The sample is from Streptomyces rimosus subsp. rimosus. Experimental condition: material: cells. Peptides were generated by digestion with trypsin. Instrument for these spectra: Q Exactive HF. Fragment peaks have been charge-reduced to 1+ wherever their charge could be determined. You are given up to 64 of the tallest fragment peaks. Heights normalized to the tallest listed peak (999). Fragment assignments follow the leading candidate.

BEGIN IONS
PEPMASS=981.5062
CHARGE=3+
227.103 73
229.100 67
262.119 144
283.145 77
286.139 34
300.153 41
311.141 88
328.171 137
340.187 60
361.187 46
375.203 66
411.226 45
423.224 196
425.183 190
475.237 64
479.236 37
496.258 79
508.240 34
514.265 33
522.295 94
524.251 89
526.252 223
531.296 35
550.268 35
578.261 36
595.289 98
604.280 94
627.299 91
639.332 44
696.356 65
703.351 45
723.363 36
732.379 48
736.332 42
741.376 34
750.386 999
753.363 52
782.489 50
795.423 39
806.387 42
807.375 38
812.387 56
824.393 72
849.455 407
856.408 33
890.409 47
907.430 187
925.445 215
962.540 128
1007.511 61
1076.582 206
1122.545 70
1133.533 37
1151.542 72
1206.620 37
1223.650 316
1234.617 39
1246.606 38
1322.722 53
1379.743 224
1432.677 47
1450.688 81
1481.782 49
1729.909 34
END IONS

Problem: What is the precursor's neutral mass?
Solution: Neutral mass: 2941.497 Da; formula: (m/z − 1.00728) × 3.

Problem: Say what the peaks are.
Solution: 423.224 (y3); 522.295 (y4); 750.386 (y6); 849.455 (y7); 962.540 (y8); 1076.582 (y9); 1223.650 (y10); 1322.722 (y11); 1379.743 (y12); 311.141 (b2); 425.183 (b3); 524.251 (b4); 595.289 (b5); 753.363 (b7); 824.393 (b8); 925.445 (b9); 1151.542 (b11); 1450.688 (b14); 732.379 (y6-H2O); 1206.620 (y10-NH3); 795.423 (y14-H2O^2); 578.261 (b5-NH3); 736.332 (b7-NH3); 806.387 (b8-H2O); 807.375 (b8-NH3); 907.430 (b9-H2O); 1133.533 (b11-H2O); 1246.606 (b12-H2O); 1432.677 (b14-H2O); 283.145 (a2); 496.258 (a4); 227.103 (int. PE); 229.100 (int. PM); 262.119 (int. FN); 286.139 (int. DIG); 300.153 (int. LAD); 328.171 (int. VPM); 340.187 (int. PEL); 361.187 (int. FNV); 375.203 (int. FNI); 411.226 (int. PELA); 475.237 (int. PMVF); 526.252 (int. PELAD); 604.280 (int. PMVFE); 639.332 (int. PELADI)

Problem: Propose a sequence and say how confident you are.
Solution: YFNVAGTATPELADIGVFNIVPMVFEK
Reliability: 99%

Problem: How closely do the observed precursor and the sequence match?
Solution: By calculation the m/z is 981.5051, which means an error of +1.1 ppm.

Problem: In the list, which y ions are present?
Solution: y3, y4, y6, y7, y8, y9, y10, y11 and y12.

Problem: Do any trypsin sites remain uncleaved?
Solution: No missed cleavages.

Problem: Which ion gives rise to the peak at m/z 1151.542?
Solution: It is b11 at m/z 1151.542: the first 11 residues (YFNVAGTATPE), charge 1+.